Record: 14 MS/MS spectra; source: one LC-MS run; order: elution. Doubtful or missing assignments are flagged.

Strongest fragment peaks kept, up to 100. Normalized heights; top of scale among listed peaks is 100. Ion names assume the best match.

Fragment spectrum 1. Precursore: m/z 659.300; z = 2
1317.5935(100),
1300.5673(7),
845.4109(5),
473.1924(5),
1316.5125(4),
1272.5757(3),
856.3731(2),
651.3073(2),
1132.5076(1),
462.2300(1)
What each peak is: 462.2300 = y3, 473.1924 = b4, 845.4109 = y7, 856.3731 = b8, 1317.5935 = precursor
ID: (+57.02)-KGDDPNTAWEK, outside chance, 25% or KGDD(+57.02)PNTAWEK, outside chance, 5% or KGD(+57.02)DPNTAWEK, outside chance, 5%

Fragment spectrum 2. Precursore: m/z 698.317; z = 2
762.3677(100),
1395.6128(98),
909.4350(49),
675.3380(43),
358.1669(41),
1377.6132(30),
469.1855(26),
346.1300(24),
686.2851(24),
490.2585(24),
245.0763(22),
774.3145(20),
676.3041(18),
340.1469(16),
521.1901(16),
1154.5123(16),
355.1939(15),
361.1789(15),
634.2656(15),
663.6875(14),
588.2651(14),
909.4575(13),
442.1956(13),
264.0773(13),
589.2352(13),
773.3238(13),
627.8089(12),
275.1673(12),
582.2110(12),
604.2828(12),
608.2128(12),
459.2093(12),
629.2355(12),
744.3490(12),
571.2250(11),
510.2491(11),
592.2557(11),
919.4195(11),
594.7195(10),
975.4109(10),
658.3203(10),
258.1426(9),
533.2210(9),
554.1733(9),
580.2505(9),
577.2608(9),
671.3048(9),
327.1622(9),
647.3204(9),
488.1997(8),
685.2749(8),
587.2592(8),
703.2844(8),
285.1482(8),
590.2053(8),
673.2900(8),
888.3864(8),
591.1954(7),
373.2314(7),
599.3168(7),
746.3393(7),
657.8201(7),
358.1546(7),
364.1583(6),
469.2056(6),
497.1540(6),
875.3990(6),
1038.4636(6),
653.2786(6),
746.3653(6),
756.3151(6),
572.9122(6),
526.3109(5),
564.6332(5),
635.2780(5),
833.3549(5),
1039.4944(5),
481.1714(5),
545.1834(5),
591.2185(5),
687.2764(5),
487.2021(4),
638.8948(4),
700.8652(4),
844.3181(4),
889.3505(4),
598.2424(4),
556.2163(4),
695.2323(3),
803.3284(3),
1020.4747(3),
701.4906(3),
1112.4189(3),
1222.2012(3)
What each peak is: 258.1426 = y2-NH3, 275.1673 = y2, 340.1469 = b3-H2O, 358.1546 = b3, 469.1855 = b4-H2O, 487.2021 = b4, 490.2585 = y4, 577.2608 = y10++, 634.2656 = b5, 658.3203 = y6-NH3, 675.3380 = y6, 703.2844 = b6-H2O, 744.3490 = y7-H2O, 762.3677 = y7, 774.3145 = b7-H2O, 889.3505 = b8-NH3, 909.4350 = y8, 975.4109 = b9-H2O, 1020.4747 = y9-H2O, 1038.4636 = y9
ID: ELDEFSANSQQK, secure, 99%

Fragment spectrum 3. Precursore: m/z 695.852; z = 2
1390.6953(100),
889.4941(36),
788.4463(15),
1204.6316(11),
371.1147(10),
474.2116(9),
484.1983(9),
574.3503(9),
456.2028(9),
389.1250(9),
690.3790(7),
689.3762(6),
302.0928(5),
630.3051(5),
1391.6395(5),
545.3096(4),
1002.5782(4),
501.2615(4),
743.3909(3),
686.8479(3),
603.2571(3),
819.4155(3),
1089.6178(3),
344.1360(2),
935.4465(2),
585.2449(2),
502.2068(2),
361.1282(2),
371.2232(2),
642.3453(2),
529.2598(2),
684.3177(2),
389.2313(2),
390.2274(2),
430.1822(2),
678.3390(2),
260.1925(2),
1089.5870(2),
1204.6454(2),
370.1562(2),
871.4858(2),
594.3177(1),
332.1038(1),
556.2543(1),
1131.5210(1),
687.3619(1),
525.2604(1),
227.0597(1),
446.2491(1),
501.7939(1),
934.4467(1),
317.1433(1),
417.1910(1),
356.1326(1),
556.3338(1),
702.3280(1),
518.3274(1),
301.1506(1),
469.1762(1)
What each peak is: 260.1925 = y2, 301.1506 = int DGK, 302.0928 = b3, 371.1147 = b4-H2O, 371.2232 = y3-H2O, 389.1250 = b4, 389.2313 = y3, 484.1983 = b5-H2O, 501.7939 = y9++, 502.2068 = b5, 545.3096 = y10++, 556.3338 = y5-H2O, 574.3503 = y5, 585.2449 = b6-H2O, 594.3177 = y11-NH3++, 603.2571 = b6, 684.3177 = b7-H2O, 686.8479 = precursor-H2O++, 689.3762 = y6, 702.3280 = b7, 788.4463 = y7, 871.4858 = y8-H2O, 889.4941 = y8, 1002.5782 = y9, 1089.6178 = y10, 1131.5210 = b11, 1204.6454 = y11, 1390.6953 = precursor
ID: GEDSITVDGKEIK, secure, 99%

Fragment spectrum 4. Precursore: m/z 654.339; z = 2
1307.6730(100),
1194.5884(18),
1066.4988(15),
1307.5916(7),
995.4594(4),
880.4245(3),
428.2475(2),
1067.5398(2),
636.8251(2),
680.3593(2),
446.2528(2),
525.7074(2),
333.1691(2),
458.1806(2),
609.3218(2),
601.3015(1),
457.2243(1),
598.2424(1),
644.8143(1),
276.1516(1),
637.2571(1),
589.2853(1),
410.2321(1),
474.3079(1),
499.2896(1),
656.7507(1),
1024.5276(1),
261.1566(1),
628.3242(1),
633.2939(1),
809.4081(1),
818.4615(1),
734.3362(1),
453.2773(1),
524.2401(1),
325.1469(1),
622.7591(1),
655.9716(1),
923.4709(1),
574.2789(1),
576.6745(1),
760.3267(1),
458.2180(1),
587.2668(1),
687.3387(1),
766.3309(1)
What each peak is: no ion series assigned
ID: no reliable match

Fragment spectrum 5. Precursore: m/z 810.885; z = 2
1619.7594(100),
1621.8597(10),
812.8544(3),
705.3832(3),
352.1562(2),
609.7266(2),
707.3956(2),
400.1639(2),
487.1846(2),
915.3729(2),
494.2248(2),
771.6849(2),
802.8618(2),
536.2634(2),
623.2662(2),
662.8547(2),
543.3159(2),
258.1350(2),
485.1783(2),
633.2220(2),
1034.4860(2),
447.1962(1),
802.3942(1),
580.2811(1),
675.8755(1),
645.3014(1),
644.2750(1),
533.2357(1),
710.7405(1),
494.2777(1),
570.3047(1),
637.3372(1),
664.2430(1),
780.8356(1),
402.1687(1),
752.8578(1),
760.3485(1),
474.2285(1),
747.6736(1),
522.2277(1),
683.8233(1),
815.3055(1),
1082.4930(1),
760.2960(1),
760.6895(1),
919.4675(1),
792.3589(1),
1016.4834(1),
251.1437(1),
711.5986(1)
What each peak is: no ion series assigned
ID: no peptide assigned

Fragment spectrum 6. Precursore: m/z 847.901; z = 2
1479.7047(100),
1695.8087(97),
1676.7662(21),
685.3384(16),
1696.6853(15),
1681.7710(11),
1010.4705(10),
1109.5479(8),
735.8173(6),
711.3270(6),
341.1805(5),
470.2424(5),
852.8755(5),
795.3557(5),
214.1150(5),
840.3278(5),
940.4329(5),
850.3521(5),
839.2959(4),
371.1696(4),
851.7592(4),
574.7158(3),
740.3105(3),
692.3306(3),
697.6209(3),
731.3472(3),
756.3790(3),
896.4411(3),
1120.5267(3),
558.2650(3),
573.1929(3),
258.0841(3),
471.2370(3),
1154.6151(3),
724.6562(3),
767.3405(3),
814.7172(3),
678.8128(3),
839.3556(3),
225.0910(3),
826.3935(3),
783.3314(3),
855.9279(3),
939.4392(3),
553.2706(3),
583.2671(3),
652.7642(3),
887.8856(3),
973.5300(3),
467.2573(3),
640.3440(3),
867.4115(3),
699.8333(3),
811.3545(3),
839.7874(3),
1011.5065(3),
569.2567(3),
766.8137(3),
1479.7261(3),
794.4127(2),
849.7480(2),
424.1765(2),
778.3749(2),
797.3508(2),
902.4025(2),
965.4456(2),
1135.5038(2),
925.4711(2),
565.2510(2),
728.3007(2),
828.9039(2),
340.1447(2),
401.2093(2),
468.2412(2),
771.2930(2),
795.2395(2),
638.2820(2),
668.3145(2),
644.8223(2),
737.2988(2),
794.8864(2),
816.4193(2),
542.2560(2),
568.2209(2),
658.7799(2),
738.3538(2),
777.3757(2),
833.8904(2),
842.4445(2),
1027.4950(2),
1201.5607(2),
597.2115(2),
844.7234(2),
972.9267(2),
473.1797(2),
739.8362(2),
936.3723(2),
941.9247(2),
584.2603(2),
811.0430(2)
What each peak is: 468.2412 = y4, 470.2424 = int PC(+57.02)LV, 473.1797 = b4, 565.2510 = y5-H2O, 583.2671 = y5, 640.3440 = int PC(+57.02)LVAV, 685.3384 = b6, 711.3270 = y6, 731.3472 = y13-H2O++, 738.3538 = b7-H2O, 756.3790 = b7, 939.4392 = y8, 1010.4705 = y9, 1109.5479 = y10, 1479.7047 = y13
ID: (+57.02)-GTPC(+57.02)LVAVEQDYTGK, favoured, 75%

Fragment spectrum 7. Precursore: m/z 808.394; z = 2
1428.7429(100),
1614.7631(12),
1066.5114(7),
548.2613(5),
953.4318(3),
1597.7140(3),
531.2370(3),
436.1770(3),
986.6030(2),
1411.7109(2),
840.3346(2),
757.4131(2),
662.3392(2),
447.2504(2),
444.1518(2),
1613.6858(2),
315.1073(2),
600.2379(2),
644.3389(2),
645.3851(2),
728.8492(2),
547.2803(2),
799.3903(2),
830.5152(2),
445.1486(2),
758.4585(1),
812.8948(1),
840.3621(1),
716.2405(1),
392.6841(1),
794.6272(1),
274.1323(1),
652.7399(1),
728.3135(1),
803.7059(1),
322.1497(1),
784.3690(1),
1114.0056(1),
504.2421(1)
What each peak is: 436.1770 = b4, 644.3389 = b6-H2O, 662.3392 = b6, 728.8492 = y12++, 757.4131 = b7-H2O, 799.3903 = precursor-NH3++, 840.3346 = y7, 953.4318 = y8, 1066.5114 = y9, 1614.7631 = precursor
ID: TGNYLLLNGDYESR as its M+1 isotope, probable, 85%

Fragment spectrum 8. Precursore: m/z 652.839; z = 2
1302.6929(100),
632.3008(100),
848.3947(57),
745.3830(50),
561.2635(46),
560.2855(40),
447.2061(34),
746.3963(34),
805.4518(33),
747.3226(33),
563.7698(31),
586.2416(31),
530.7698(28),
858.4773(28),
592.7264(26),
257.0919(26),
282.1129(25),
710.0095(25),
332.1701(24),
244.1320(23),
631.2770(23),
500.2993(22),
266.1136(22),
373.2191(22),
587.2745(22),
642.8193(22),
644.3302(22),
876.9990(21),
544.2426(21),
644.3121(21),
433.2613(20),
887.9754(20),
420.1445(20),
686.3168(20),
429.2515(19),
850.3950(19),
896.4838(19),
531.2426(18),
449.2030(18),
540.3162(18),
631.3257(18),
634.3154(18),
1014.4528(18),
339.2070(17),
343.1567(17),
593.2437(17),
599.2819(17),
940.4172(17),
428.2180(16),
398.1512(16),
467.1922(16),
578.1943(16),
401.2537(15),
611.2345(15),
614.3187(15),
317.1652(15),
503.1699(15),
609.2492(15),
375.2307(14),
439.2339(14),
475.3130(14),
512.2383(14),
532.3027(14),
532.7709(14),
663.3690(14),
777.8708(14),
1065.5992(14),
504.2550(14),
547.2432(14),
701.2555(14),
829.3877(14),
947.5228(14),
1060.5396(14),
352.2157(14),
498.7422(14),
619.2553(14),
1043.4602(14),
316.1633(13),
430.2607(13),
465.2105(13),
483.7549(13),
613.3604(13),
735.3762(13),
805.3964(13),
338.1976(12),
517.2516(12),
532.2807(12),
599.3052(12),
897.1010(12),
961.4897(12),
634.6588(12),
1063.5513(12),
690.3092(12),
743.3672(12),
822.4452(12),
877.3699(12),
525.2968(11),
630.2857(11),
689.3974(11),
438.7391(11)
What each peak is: 316.1633 = b3, 447.2061 = b4, 530.7698 = y11++, 544.2426 = y6-NH3, 560.2855 = b5, 561.2635 = y6, 632.3008 = y7, 644.3121 = precursor-NH3++, 745.3830 = y8, 1060.5396 = y11
ID: MIAMLLAGGQGSR, probable, 90% or MLAMILAGGQGSR, outside chance, 10%

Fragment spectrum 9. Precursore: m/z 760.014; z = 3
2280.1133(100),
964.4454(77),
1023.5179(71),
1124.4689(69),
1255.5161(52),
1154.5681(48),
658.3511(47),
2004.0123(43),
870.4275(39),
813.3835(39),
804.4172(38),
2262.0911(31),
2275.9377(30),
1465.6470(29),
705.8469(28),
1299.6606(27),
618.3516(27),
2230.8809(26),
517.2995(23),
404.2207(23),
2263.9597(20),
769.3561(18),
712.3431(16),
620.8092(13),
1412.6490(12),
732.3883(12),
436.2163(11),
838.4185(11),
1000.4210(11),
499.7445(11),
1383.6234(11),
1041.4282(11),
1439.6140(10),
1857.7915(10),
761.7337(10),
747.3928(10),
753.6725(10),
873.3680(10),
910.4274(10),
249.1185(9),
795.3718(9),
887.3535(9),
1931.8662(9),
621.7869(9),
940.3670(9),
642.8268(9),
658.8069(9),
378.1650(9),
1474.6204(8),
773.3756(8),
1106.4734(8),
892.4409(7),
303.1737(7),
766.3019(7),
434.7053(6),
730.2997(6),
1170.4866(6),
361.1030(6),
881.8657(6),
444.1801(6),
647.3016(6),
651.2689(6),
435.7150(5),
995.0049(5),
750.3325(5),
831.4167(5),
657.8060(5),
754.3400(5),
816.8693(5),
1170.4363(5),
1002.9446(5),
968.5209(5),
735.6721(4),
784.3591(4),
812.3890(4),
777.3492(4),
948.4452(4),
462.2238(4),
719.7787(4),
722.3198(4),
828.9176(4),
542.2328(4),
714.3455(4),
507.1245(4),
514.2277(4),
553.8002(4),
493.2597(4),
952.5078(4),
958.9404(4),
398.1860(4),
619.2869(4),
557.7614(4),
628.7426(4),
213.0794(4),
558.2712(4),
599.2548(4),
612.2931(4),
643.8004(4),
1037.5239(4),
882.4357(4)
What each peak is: 303.1737 = y2, 398.1860 = b7-H2O++, 404.2207 = y3, 517.2995 = y4, 542.2328 = b4, 599.2548 = b5, 618.3516 = y5, 657.8060 = b11++, 712.3431 = b6, 747.3928 = y6, 754.3400 = precursor-NH3+++, 795.3718 = b7-H2O, 804.4172 = y7, 813.3835 = b7, 882.4357 = a8, 910.4274 = b8, 964.4454 = y8, 1023.5179 = b9, 1106.4734 = y9-H2O, 1124.4689 = y9, 1154.5681 = b10, 1255.5161 = y10, 1465.6470 = y12, 1474.6204 = b12
ID: AFEH(+57.02)GITPIMC(+57.02)C(+57.02)GETLTQR, outside chance, 30% or (+57.02)-AFEHGITPIMC(+57.02)C(+57.02)GETLTQR, outside chance, 25% or AFE(+57.02)HGITPIMC(+57.02)C(+57.02)GETLTQR, outside chance, 10%

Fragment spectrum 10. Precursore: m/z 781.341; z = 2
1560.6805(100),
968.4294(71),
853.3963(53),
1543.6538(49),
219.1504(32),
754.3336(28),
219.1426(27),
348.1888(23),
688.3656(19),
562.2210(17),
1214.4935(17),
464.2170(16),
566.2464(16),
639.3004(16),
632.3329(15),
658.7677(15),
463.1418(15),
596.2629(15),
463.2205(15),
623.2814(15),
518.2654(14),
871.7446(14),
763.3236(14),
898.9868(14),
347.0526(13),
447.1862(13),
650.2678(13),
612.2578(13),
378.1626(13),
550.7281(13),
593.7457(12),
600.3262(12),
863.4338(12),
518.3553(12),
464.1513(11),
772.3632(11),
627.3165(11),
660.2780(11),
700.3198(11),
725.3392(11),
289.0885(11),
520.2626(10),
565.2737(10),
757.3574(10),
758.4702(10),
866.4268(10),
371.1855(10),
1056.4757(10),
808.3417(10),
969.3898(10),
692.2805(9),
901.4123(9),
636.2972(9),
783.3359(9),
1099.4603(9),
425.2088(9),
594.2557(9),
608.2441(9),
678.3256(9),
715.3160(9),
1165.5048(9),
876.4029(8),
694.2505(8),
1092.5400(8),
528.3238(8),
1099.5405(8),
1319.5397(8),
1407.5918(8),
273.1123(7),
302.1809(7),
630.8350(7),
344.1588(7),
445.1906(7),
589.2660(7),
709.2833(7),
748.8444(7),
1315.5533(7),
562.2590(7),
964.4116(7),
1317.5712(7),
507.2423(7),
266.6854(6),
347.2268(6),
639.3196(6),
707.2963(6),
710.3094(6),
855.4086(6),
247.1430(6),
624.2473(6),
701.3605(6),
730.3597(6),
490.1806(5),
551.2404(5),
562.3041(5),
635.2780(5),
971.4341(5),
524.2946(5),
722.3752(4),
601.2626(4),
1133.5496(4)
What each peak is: 219.1504 = a2, 247.1430 = b2, 348.1888 = b3, 425.2088 = y3, 447.1862 = int VTDM, 463.2205 = b4, 594.2557 = b5, 639.3004 = y5, 709.2833 = b6, 754.3336 = y6, 808.3417 = b7, 853.3963 = y7, 968.4294 = y8, 1099.4603 = y9, 1214.4935 = y10, 1315.5533 = y11
ID: FVTDMDVDDVSYR, secure, 99%

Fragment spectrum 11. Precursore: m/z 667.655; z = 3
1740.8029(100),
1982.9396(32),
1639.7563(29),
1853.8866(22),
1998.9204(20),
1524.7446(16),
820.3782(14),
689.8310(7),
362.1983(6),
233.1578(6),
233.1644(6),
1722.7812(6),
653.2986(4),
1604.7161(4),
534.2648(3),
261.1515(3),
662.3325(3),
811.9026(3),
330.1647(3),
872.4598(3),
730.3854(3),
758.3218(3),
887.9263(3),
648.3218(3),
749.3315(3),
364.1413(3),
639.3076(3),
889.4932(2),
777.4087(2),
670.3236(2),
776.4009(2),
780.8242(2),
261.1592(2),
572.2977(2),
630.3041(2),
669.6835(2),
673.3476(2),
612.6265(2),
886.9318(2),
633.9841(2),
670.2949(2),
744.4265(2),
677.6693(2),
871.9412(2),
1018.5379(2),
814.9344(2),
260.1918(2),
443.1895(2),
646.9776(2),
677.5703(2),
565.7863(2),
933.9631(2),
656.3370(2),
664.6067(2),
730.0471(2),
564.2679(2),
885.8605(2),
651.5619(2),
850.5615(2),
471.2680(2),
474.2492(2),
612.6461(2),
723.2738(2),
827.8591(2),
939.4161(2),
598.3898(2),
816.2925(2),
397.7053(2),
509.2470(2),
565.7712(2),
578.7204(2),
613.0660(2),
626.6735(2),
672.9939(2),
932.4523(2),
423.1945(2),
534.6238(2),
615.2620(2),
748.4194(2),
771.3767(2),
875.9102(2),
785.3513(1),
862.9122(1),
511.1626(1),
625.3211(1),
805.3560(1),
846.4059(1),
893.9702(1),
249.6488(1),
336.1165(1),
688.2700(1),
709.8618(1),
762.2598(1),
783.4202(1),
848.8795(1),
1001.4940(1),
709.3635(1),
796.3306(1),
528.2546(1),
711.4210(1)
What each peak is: 233.1644 = a2, 261.1592 = b2, 330.1647 = int LTD, 534.2648 = y4, 565.7863 = y9-NH3++, 630.3041 = y10-NH3++, 648.3218 = y5, 776.4009 = y6, 805.3560 = b13-H2O++, 820.3782 = y13++, 872.4598 = y7-NH3, 889.4932 = y7, 1001.4940 = y8-NH3, 1018.5379 = y8, 1524.7446 = y12, 1639.7563 = y13, 1722.7812 = b14-H2O, 1740.8029 = b14, 1853.8866 = y15
ID: FLTDFTED(+14.02)ELKNC(+57.02)INK, uncertain, 45% or FLTDFTE(+14.02)DELKNC(+57.02)INK, outside chance, 25% or FLTD(+14.02)FTEDELKNC(+57.02)INK, outside chance, 15%

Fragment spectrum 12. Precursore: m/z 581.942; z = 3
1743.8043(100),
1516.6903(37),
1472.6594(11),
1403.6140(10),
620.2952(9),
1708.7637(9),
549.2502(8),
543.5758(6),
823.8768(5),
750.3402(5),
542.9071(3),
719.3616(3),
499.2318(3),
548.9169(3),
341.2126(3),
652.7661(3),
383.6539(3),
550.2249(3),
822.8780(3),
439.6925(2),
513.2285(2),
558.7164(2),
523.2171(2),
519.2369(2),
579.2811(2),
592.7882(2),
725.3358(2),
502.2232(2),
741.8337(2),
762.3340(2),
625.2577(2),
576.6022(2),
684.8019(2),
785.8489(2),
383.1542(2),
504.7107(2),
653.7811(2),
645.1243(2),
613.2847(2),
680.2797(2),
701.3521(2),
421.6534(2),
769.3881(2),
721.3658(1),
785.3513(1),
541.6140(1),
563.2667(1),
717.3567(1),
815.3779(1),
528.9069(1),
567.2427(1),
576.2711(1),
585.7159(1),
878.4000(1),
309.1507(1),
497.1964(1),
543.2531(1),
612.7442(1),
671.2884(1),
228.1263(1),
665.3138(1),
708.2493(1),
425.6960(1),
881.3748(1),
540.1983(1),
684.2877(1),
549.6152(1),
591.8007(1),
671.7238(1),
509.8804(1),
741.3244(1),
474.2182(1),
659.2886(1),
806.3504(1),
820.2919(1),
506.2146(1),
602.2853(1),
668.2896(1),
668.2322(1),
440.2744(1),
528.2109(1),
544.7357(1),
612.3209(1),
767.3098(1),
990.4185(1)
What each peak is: 341.2126 = b3, 502.2232 = y4-NH3, 548.9169 = y14+++, 576.2711 = precursor-NH3+++, 576.6022 = precursor-NH3+++ 13C, 602.2853 = y5-H2O, 612.3209 = b6, 620.2952 = y5, 652.7661 = y11++, 701.3521 = y6-H2O, 719.3616 = y6, 750.3402 = y13-NH3++, 822.8780 = y14++, 878.4000 = b8, 1403.6140 = y12, 1516.6903 = y13, 1743.8043 = precursor
ID: VQLVGDDLFVTNTER, carrying a calcium ion in place of two protons (+37.947 Da) at an undetermined site, probable, 90%

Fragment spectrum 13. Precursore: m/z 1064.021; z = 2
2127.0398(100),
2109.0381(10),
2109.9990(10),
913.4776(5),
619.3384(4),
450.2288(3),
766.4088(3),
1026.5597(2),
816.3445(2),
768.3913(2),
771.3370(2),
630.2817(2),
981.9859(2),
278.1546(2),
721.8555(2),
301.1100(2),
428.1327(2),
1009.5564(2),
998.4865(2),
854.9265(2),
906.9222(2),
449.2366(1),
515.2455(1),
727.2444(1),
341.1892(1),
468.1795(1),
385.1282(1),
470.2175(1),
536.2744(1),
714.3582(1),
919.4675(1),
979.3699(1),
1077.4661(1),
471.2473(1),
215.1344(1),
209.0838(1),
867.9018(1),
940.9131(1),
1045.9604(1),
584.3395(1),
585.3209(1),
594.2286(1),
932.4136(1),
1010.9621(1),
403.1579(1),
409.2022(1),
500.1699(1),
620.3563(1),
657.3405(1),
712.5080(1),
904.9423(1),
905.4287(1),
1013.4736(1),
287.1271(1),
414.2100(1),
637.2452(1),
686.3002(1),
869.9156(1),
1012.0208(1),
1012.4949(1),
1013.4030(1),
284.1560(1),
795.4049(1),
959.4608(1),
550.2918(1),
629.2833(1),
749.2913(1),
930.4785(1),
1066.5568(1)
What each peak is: 449.2366 = y5, 515.2455 = b5, 619.3384 = y7, 629.2833 = b6, 686.3002 = b7, 766.4088 = y8, 854.9265 = y17-NH3++, 913.4776 = y9, 1013.4030 = b10-NH3, 1026.5597 = y10, 2127.0398 = precursor
ID: ANTDLNGENTAIFFGLSGTGK, probable, 90%

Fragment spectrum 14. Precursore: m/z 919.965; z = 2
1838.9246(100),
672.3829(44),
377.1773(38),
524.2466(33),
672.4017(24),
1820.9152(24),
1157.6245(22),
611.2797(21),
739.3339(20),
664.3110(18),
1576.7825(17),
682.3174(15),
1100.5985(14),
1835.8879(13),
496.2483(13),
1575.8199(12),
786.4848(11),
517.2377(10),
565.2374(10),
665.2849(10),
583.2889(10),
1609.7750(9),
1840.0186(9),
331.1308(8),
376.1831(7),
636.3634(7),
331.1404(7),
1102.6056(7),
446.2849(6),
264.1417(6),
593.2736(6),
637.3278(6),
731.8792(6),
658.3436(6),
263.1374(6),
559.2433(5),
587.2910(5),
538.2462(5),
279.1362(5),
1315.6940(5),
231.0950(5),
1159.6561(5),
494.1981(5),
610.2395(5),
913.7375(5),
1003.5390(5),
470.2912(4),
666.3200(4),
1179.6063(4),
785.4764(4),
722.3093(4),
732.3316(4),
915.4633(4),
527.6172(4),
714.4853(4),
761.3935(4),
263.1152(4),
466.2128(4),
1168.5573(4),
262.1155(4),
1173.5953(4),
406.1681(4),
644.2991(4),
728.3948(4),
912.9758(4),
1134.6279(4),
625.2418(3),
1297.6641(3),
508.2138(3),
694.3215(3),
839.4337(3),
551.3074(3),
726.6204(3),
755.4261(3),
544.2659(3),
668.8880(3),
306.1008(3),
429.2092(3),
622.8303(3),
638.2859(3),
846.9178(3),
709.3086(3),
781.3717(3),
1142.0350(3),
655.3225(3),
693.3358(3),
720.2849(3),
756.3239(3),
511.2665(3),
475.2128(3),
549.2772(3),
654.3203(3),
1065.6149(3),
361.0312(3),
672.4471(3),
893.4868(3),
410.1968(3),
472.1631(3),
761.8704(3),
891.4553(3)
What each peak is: 263.1374 = b2, 377.1773 = b3, 496.2483 = a4, 524.2466 = b4, 593.2736 = b5-H2O, 611.2797 = b5, 654.3203 = a6, 658.3436 = y13++, 664.3110 = b6-H2O, 665.2849 = b6-NH3, 682.3174 = b6, 722.3093 = b7-NH3, 731.8792 = y14++, 739.3339 = b7, 915.4633 = y8-NH3, 1003.5390 = y9, 1100.5985 = y10, 1157.6245 = y11, 1297.6641 = y13-H2O, 1315.6940 = y13, 1576.7825 = y15, 1838.9246 = precursor
ID: VYNFSAGPAVLPEPVLK with a calcium ion in place of two protons (+37.947 Da) (unlocalised), uncertain, 40%

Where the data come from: Proteolytic enzyme: trypsin.